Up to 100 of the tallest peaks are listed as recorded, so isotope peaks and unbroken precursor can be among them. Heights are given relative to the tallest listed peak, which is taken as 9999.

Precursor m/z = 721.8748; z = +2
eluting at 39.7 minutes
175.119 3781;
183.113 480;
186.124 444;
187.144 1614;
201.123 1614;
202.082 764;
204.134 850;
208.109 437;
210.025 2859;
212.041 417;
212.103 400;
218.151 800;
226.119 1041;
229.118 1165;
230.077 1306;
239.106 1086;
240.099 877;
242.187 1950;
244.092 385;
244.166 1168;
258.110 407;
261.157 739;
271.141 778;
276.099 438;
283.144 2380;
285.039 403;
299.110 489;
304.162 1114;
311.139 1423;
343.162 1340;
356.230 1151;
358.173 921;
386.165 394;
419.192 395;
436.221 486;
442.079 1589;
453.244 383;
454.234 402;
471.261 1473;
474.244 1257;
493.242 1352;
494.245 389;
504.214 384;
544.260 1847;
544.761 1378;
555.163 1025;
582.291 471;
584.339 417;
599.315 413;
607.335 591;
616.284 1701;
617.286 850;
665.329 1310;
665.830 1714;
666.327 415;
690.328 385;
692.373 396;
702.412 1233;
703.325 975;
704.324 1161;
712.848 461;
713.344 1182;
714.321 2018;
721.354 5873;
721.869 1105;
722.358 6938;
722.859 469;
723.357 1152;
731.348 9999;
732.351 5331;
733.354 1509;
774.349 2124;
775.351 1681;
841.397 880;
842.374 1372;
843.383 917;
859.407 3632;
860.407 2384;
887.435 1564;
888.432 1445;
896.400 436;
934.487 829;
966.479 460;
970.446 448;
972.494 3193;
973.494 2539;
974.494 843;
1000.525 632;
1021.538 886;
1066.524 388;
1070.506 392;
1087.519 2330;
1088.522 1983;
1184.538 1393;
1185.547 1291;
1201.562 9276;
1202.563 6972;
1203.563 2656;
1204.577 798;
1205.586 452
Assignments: 175.119 y1 +R, 304.162 y2 +E, 731.348 y5 +PW[Oxidation]Q, 859.407 y6 +Q, 972.494 y7 +I, 1087.519 y8 +D, 544.260 y8(2+), 1201.562 y9 +N, 665.329 y10(2+) +K, 242.187 b2 +IK, 356.230 b3 +N, 471.261 b4 +D, 584.339 b5 +I, 616.284 y4-H2O, 713.344 y5-H2O, 714.321 y5-NH3, 841.397 y6-H2O, 842.374 y6-NH3, 1184.538 y9-NH3, 453.244 b4-H2O, 454.234 b4-NH3, 201.123 int(DI-CO), 202.082 int(ND-CO), 226.119 int(QP), 229.118 int(DI), 230.077 int(ND), 240.099 int(QE-H2O), 258.110 int(QE), 343.162 int(NDI), 358.173 int(KND), 544.761 y8(2+) M+1, 617.286 y4-H2O M+1, 665.830 y10(2+) M+1, 666.327 y10(2+) M+2, 732.351 y5 M+1, 733.354 y5 M+2, 843.383 y6-NH3 M+1, 860.407 y6 M+1, 973.494 y7 M+1, 974.494 y7 M+2, 1088.522 y8 M+1, 1185.547 y9-NH3 M+1, 1202.563 y9 M+1, 1203.563 y9 M+2, 1204.577 y9 M+3
Interpretation: IKNDIQPW[Oxidation]QER [toss-up]; IKNDIQP[Oxidation]WQER [long shot]
Precursor neutral mass: 1441.735 Da

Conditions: Peptides were generated by digestion with trypsin. MS/MS acquired on Q Exactive.